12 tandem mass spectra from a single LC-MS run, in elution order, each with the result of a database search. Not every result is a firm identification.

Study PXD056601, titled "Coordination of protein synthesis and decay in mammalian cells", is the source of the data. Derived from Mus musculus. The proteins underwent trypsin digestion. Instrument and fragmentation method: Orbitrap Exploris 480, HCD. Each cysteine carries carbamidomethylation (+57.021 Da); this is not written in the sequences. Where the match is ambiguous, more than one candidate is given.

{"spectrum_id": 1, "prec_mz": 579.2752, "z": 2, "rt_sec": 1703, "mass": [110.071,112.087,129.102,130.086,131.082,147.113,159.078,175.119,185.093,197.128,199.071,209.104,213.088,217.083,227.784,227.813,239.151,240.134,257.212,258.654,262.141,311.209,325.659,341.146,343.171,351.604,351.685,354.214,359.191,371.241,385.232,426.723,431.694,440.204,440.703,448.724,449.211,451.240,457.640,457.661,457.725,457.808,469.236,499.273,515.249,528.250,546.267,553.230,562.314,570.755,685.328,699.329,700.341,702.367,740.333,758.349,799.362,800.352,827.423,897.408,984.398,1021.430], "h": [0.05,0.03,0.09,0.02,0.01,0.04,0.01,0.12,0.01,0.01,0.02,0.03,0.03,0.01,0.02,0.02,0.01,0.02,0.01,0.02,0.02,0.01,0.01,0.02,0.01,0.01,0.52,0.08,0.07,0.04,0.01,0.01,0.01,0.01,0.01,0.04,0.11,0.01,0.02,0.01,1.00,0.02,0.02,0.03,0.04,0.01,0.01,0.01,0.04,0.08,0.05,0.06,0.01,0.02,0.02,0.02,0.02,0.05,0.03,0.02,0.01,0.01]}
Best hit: DSQKPQDPDK - high
Elemental formula: C47H76N14O20
Precursor mass error: -0.2 ppm
Share of listed intensity explained: 15%
Taxon: Mus musculus
Measured neutral mass: 1156.536 Da
Matched peaks:
* 129.102 = y1-H2O
* 130.086 = y1-NH3
* 147.113 = y1
* 262.141 = y2
* 359.191 = y3
* 440.204 = b8-NH3++
* 440.703 = b8-NH3++ 13C
* 469.236 = y8-H2O++
* 570.755 = prec-NH3++
* 699.329 = y6
* 799.362 = b7
* 827.423 = y7

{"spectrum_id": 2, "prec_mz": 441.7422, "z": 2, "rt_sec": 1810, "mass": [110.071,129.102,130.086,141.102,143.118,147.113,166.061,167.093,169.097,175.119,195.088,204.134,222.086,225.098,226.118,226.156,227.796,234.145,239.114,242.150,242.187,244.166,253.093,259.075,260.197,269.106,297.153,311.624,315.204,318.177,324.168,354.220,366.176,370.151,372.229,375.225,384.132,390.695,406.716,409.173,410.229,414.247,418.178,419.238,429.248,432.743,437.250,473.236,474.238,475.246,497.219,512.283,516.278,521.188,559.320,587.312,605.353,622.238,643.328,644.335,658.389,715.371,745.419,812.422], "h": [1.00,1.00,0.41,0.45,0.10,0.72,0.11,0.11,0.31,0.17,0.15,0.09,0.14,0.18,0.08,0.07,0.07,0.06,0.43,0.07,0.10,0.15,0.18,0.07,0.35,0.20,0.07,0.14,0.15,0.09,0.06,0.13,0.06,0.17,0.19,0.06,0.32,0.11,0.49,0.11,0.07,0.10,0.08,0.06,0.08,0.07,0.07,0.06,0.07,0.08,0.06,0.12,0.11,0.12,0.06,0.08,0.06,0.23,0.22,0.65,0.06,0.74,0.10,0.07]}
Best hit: HSVIQNGK - very high
Elemental formula: C37H63N13O12
Precursor mass error: -2.3 ppm
Share of listed intensity explained: 32%
Taxon: Mus musculus
Measured neutral mass: 881.470 Da
Matched peaks:
* 110.071 = imm H
* 129.102 = y1-H2O
* 130.086 = y1-NH3
* 147.113 = y1
* 204.134 = y2
* 225.098 = b2
* 318.177 = y3
* 324.168 = b3
* 419.238 = b4-H2O
* 432.743 = prec-H2O++
* 437.250 = b4
* 559.320 = y5
* 658.389 = y6
* 745.419 = y7

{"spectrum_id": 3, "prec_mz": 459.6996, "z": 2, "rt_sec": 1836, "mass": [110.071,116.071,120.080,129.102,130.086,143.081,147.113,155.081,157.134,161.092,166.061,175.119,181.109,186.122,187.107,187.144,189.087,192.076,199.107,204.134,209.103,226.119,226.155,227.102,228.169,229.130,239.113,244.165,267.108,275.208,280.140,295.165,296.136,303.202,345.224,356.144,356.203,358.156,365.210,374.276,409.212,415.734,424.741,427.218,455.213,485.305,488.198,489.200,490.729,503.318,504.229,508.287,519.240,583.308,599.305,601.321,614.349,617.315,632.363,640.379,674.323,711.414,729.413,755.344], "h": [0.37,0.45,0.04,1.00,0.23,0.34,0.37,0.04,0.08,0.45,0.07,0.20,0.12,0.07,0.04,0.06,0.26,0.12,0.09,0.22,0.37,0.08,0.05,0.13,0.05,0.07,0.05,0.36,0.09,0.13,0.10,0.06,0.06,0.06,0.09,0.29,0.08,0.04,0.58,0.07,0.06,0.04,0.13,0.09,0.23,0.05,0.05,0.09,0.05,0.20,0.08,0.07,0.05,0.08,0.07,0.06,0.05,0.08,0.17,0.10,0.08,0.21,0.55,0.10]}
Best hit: HEFEDNK - high
Elemental formula: C39H55N11O15
Precursor mass error: -3.5 ppm
Share of listed intensity explained: 22%
Taxon: Mus musculus
Measured neutral mass: 917.385 Da
Matched peaks:
* 110.071 = imm H
* 120.080 = imm F
* 129.102 = y1-H2O
* 130.086 = y1-NH3
* 147.113 = y1
* 239.113 = a2
* 267.108 = b2
* 488.198 = y4-NH3
Another precursor seems to contribute: AHAHSLVGK, 2+, precursor 460.26. Ions: y2 204.134, b2 209.103, b3 280.140, y3 303.202, y5 503.318, b5 504.229, b6 617.315, y6 640.379, y7 711.414

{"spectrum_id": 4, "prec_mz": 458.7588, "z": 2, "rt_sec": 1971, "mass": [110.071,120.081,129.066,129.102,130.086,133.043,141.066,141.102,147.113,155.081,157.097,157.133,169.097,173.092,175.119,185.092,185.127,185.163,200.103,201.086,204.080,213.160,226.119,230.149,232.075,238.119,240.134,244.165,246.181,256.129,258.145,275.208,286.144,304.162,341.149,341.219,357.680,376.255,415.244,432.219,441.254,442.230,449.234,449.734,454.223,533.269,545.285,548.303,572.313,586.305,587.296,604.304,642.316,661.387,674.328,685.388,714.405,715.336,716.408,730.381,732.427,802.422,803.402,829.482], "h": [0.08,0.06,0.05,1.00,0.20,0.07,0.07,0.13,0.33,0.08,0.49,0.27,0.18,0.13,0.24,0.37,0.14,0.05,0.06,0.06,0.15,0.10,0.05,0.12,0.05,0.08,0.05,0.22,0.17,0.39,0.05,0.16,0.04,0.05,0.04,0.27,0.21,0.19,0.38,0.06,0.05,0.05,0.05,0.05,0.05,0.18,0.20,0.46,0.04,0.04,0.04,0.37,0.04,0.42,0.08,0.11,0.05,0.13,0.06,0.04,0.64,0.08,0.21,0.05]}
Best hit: SPALGDTKK - very high
Elemental formula: C39H69N11O14
Precursor mass error: +0.5 ppm
Share of listed intensity explained: 58%
Taxon: Mus musculus
Measured neutral mass: 915.503 Da
Matched peaks:
* 129.102 = y1-H2O
* 130.086 = y1-NH3
* 141.102 = int(PA-CO)
* 147.113 = y1
* 157.097 = a2
* 157.133 = int(AL-CO)
* 169.097 = int(PA)
* 185.092 = b2
* 185.127 = int(AL)
* 230.149 = int(TK)
* 238.119 = b3-H2O
* 256.129 = b3
* 275.208 = y2
* 376.255 = y3
* 415.244 = y8++
* 548.303 = y5
* 661.387 = y6
* 732.427 = y7
* 829.482 = y8

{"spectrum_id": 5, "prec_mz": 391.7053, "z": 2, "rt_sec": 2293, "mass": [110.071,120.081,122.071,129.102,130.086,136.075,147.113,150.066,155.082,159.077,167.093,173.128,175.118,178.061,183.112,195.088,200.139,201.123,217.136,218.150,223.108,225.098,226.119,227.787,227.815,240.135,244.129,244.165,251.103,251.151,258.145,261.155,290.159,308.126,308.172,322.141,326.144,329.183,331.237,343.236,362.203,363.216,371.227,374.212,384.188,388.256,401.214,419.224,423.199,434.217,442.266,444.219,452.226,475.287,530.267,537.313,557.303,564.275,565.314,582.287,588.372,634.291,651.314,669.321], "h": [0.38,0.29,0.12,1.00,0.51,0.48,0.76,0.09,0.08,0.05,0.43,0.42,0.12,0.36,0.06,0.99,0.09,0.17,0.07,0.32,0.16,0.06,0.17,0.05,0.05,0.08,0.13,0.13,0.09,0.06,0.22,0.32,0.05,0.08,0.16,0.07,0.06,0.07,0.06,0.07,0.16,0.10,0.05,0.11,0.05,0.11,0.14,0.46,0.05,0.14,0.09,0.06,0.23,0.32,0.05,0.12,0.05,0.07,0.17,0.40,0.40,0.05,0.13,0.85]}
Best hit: ISYGTNK - very high
Elemental formula: C34H55N9O12
Precursor mass error: -1.2 ppm
Share of listed intensity explained: 47%
Taxon: Mus musculus
Measured neutral mass: 781.396 Da
Matched peaks:
* 129.102 = y1-H2O
* 130.086 = y1-NH3
* 136.075 = imm Y
* 147.113 = y1
* 173.128 = a2
* 183.112 = b2-H2O
* 201.123 = b2
* 244.129 = y2-NH3
* 261.155 = y2
* 308.126 = int(SYG)
* 322.141 = int(YGT)
* 362.203 = y3
* 401.214 = y4-H2O
* 419.224 = y4
* 564.275 = y5-H2O
* 582.287 = y5
* 651.314 = y6-H2O
* 669.321 = y6

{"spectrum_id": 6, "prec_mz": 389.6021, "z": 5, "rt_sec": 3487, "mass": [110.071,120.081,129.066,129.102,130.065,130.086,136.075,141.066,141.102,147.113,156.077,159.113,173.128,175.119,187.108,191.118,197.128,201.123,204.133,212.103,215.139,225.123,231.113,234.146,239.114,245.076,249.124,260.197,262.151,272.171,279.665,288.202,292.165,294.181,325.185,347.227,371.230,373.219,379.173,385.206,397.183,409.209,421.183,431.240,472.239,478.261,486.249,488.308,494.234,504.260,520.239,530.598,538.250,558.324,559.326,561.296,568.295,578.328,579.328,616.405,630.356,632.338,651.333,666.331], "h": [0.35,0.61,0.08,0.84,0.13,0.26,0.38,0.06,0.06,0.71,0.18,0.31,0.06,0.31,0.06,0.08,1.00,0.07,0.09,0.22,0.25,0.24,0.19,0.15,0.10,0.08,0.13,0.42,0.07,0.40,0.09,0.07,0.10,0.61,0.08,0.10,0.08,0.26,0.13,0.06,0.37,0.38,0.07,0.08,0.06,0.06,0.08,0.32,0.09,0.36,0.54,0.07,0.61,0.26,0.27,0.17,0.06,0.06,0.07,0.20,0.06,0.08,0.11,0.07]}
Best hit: SVAPTGHLHTVEFHQQR - high
Elemental formula: C85H130N28O25
Precursor mass error: -1.1 ppm
Share of listed intensity explained: 14%
Taxon: Mus musculus
Measured neutral mass: 1942.974 Da
Matched peaks:
* 110.071 = imm H
* 120.081 = imm F
* 159.113 = a2
* 175.119 = y1
* 187.108 = b2
* 431.240 = y3
* 472.239 = y7++
* 530.598 = y13+++
* 568.295 = y4
Another precursor seems to contribute: THSAPLPNISK, 3+, precursor 388.88. Ions: y1 147.113, y2 234.146, b2 239.114, y3 347.227, b4 397.183, b5 494.234, y5 558.324

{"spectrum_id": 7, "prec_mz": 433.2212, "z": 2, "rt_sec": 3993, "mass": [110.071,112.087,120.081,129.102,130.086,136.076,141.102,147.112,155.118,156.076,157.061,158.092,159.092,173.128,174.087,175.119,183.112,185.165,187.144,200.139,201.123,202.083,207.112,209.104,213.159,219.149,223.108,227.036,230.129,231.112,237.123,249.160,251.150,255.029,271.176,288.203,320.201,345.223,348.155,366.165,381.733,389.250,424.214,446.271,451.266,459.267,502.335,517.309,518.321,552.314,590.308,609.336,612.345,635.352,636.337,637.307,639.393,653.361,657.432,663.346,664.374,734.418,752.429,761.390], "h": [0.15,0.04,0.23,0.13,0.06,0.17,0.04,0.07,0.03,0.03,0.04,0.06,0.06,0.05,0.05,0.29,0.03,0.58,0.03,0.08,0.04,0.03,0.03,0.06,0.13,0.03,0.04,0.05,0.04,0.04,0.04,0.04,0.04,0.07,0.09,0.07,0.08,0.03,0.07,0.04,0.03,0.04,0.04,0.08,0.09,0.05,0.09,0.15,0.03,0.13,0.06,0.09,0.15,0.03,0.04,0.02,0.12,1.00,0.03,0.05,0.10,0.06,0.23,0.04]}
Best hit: QFMNGIR - very high
Elemental formula: C37H60N12O10S
Precursor mass error: +0.3 ppm
Share of listed intensity explained: 16%
Taxon: Mus musculus
Measured neutral mass: 864.428 Da
Matched peaks:
* 112.087 = imm R-NH3
* 120.081 = imm F
* 158.092 = y1-NH3
* 175.119 = y1
* 271.176 = y2-NH3
* 288.203 = y2
* 345.223 = y3
* 424.214 = prec-H2O++
* 459.267 = y4
* 590.308 = y5

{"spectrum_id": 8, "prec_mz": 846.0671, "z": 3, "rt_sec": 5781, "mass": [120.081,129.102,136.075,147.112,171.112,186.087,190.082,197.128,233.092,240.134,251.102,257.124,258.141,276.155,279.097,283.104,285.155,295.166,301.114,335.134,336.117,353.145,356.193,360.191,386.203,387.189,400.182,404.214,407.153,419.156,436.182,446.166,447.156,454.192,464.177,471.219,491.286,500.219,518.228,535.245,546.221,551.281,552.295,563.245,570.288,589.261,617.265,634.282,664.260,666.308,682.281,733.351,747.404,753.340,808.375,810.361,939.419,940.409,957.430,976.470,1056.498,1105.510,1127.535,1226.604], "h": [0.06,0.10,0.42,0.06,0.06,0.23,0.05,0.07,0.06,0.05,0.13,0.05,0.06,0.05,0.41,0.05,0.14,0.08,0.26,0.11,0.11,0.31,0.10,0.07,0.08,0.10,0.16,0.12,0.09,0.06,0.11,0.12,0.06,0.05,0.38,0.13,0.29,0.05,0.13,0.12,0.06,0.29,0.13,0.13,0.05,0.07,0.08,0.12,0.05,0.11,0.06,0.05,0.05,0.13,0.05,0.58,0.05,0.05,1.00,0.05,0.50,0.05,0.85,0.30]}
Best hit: LPCEMTELTIDKENDSSVAIDR - low
Measured neutral mass: 2535.179 Da
Matched peaks:
* 386.203 = y3-NH3
* 500.219 = b4
* 666.308 = y12-NH3++
* 747.404 = y7
* 808.375 = y21+++
* 976.470 = y9
* 1105.510 = y10
Another precursor seems to contribute: YDGQVAVFGSDFQEK, 2+, precursor 845.39. Ions: y1 147.112, y2 276.155, b2 279.097, b3 336.117, y3 404.214, b4 464.177, y4 551.281, b5 563.245, b6 634.282, b7 733.351, y6 753.340, y7 810.361, y8 957.430, y9 1056.498, y10 1127.535, y11 1226.604

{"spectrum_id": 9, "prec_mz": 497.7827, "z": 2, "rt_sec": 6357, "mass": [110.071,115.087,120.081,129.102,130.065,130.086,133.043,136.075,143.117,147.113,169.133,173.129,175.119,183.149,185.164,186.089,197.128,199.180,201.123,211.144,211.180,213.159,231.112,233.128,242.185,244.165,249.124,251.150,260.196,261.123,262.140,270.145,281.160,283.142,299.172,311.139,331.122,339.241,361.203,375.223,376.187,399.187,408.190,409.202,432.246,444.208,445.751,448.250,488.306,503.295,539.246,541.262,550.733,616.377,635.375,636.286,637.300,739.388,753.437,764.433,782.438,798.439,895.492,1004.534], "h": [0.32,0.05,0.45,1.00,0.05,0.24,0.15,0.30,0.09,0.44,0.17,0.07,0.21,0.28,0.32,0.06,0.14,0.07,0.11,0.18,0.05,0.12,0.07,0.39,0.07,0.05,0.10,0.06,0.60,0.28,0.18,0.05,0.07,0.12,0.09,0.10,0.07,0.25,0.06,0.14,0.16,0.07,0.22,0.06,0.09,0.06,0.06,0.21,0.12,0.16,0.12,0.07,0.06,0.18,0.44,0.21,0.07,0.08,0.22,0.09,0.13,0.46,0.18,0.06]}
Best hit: VPYFIDLK - very high
Elemental formula: C50H75N9O12
Precursor mass error: -2.7 ppm
Share of listed intensity explained: 49%
Taxon: Mus musculus
Measured neutral mass: 993.551 Da
Matched peaks:
* 120.081 = imm F
* 129.102 = y1-H2O
* 130.086 = y1-NH3
* 136.075 = imm Y
* 147.113 = y1
* 169.133 = a2
* 197.128 = b2
* 242.185 = y2-H2O
* 260.196 = y2
* 375.223 = y3
* 376.187 = int(FID)
* 408.190 = int(PYF)
* 448.250 = y7++
* 488.306 = y4
* 539.246 = int(YFID)
* 635.375 = y5
* 798.439 = y6
* 895.492 = y7

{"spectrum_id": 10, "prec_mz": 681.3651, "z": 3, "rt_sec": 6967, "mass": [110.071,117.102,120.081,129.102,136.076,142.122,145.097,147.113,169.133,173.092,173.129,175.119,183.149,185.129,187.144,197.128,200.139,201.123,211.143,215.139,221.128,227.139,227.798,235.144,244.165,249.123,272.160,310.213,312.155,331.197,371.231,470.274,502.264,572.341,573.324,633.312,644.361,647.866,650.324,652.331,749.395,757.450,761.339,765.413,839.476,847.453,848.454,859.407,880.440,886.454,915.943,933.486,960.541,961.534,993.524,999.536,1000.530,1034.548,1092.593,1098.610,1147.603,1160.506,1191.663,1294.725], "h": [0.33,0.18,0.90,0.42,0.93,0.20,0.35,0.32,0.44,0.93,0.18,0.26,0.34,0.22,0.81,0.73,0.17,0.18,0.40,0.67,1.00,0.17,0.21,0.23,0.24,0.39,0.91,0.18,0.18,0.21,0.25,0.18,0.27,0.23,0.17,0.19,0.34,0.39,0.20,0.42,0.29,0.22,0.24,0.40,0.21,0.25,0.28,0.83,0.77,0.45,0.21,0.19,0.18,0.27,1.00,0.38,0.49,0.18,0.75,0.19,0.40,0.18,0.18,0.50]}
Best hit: TFNLNSAPVVLHQEFLGR - high
Elemental formula: C93H144N26O26
Precursor mass error: -0.5 ppm
Share of listed intensity explained: 21%
Taxon: Mus musculus
Measured neutral mass: 2041.073 Da
Matched peaks:
* 110.071 = imm H
* 120.081 = imm F
* 175.119 = y1
* 221.128 = a2
* 249.123 = b2
* 647.866 = y11++
* 749.395 = y6
* 886.454 = y7
* 999.536 = y8
* 1098.610 = y9
* 1294.725 = y11

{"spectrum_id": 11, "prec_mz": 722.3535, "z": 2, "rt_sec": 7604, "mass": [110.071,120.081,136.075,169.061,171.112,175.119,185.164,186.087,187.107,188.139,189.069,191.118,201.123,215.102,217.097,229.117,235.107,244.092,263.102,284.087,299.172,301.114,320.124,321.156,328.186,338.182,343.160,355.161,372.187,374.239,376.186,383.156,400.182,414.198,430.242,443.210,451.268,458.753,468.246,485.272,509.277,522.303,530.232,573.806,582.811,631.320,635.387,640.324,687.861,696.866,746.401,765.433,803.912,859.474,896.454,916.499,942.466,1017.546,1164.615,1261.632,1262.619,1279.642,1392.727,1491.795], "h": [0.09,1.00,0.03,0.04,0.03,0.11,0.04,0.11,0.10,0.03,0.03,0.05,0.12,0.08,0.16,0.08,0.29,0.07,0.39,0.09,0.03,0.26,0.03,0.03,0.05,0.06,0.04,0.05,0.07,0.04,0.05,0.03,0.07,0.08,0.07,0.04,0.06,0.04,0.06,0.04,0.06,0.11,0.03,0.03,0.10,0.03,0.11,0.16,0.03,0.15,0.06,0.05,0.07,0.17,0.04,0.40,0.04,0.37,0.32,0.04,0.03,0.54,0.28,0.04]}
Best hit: MGFDEVFMINLK - high
Elemental formula: C66H102N14O18S2
Precursor mass error: -0.9 ppm
Share of listed intensity explained: 15%
Taxon: Mus musculus
Measured neutral mass: 1442.692 Da
Matched peaks:
* 120.081 = imm F
* 189.069 = b2
* 374.239 = y3
* 765.433 = y6
Another precursor seems to contribute: FDLGQDVIDFTGHSLALYR, 3+, precursor 723.03. Ions: y1 175.119, b2 263.102, y2 338.182, b3 376.186, y3 451.268, y4 522.303, y5 635.387, y7 859.474, y8 916.499, y9 1017.546, y10 1164.615, y11 1279.642, y12 1392.727, y13 1491.795

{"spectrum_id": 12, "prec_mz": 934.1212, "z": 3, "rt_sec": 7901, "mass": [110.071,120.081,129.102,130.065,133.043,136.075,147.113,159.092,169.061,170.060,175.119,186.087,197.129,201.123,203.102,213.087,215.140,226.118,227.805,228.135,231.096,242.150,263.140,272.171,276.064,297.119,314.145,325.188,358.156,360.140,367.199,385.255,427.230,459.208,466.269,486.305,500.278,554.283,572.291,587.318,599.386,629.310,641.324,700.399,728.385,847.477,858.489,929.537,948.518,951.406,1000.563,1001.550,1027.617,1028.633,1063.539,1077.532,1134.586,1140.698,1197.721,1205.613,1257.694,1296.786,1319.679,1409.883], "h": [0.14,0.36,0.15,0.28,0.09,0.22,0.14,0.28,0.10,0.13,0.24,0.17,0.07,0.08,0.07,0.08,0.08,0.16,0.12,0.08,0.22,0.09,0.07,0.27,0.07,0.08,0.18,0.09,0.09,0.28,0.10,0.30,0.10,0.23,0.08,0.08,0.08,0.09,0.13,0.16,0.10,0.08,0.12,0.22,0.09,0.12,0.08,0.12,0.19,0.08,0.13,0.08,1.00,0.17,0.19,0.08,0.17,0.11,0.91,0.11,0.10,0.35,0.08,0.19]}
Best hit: DCWEEGPQLNNSISGLAACVLTLPR - high
Elemental formula: C119H190N34O40S2
Precursor mass error: +3.5 ppm
Share of listed intensity explained: 18%
Taxon: Mus musculus
Measured neutral mass: 2799.342 Da
Matched peaks:
* 133.043 = imm C(cam)
* 159.092 = imm W
* 175.119 = y1
* 272.171 = y2
* 276.064 = b2
* 385.255 = y3
* 486.305 = y4
* 599.386 = y5
* 858.489 = y7
* 929.537 = y8
* 1000.563 = y9
* 1257.694 = y12
Another precursor seems to contribute: TEEVLVGLPLSSIIEIR, 2+, precursor 934.54. Ions: b2 231.096, b3 360.140, b4 459.208, b5 572.291, b7 728.385, y9 1027.617, y10 1140.698, y11 1197.721, y12 1296.786